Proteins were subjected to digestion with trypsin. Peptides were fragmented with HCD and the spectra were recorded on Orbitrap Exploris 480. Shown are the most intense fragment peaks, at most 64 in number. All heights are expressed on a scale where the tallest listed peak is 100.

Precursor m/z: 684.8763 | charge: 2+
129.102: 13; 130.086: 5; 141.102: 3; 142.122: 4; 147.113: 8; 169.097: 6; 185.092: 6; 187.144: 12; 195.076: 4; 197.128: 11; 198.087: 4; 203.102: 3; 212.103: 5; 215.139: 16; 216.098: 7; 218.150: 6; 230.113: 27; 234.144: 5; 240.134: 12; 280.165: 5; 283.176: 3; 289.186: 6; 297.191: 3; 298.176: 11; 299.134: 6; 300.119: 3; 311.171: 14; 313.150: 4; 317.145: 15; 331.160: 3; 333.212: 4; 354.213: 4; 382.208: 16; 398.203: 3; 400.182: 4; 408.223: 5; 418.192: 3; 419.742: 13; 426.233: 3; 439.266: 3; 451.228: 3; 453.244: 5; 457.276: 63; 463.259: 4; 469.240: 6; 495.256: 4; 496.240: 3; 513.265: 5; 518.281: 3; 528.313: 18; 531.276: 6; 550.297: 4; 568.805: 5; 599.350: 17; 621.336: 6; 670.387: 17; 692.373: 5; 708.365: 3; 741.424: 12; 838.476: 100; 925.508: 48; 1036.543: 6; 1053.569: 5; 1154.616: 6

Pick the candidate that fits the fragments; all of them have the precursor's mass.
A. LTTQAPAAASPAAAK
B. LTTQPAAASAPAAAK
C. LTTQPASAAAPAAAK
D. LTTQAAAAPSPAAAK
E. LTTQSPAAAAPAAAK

The peptide is LTTQSPAAAAPAAAK (E).

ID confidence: 0.99
Ions assigned: y1-18 (129.102), y1-17 (130.086), internal PA-28 (141.102), y1 (147.113), internal PA (169.097), internal SP (185.092), a2 (187.144), b2-18 (197.128), internal QS-18 (198.087), internal TT (203.102), internal TQ-18 (212.103), b2 (215.139), internal QS (216.098), y2 (218.150), internal TQ (230.113), internal PAA (240.134), y3 (289.186), b3-18 (298.176), internal TQS-18 (299.134), internal PAAA (311.171), internal QSP (313.150), internal TQS (317.145), internal TTQ (331.160), internal PAAAA (382.208), internal TTQS (418.192), y10^2 (419.742), b4-18 (426.233), y5 (457.276), y11^2 (463.259), b5-18 (513.265), y12-18^2 (518.281), y6 (528.313), b5 (531.276), y13-18^2 (568.805), y7 (599.350), y8 (670.387), y9 (741.424), y10 (838.476), y11 (925.508), y12-17 (1036.543), y12 (1053.569), y13 (1154.616)